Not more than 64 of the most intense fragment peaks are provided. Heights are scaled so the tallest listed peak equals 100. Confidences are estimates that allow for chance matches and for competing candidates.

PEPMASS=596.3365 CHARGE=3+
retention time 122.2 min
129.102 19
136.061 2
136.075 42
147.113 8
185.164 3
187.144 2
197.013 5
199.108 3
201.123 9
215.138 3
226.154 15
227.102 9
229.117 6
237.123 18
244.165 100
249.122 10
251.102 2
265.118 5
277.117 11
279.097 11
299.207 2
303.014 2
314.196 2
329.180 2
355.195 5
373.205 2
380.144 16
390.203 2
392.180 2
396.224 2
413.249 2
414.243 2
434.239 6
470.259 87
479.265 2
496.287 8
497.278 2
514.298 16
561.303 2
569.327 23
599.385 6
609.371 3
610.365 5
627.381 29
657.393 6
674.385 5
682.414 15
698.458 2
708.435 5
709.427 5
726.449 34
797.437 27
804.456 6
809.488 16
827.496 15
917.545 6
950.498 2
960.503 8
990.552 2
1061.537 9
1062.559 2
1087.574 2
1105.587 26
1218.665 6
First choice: KGINTLVTYDLVPEPK
How sure: 99%
Formula: C82H135N19O25
Mass error: +0.0 ppm
Explained intensity: 89%
Bonds covered: 13 of 15
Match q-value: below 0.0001
Taxon: Macaca mulatta
Observed mass: 1785.988 Da
Labelled peaks: 244.165 -> y2, 470.259 -> y4, 136.075 -> immonium Y, 726.449 -> b7, 627.381 -> b6, 797.437 -> y7, 1105.587 -> b10, 569.327 -> y5, 129.102 -> y1-H2O, 237.123 -> internal TY-CO, 380.144 -> internal TYD, 809.488 -> b8-H2O, 514.298 -> b5, 226.154 -> y2-H2O, 682.414 -> y6, 827.496 -> b8, 279.097 -> internal YD, 227.102 -> internal PE, 1061.537 -> y9, 201.123 -> internal VT, 960.503 -> y8, 496.287 -> b5-H2O, 147.113 -> y1, 1218.665 -> b11, 229.117 -> internal DL, 599.385 -> a6, 709.427 -> b7-NH3, 265.118 -> internal TY, 355.195 -> y3-H2O, 708.435 -> b7-H2O, 609.371 -> b6-H2O, 199.108 -> internal PE-CO, 215.138 -> internal TL, 187.144 -> internal TL-CO, 392.180 -> internal YDL, 1087.574 -> b10-H2O, 299.207 -> b3, 329.180 -> internal INT, 373.205 -> y3, 314.196 -> b6++, 251.102 -> internal YD-CO, 413.249 -> b4, 698.458 -> a7, 990.552 -> b9, 396.224 -> b4-NH3

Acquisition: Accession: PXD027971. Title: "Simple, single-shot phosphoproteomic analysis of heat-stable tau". Organisms in this study: Macaca mulatta and Rattus norvegicus. Conditions of this sample: material: dorsolateral prefrontal cortex; time: 7 years of age; age group: young; extract: heat-stable fraction, total lysate (unenriched). Enzyme: trypsin. For these measurements the instrument was Q Exactive.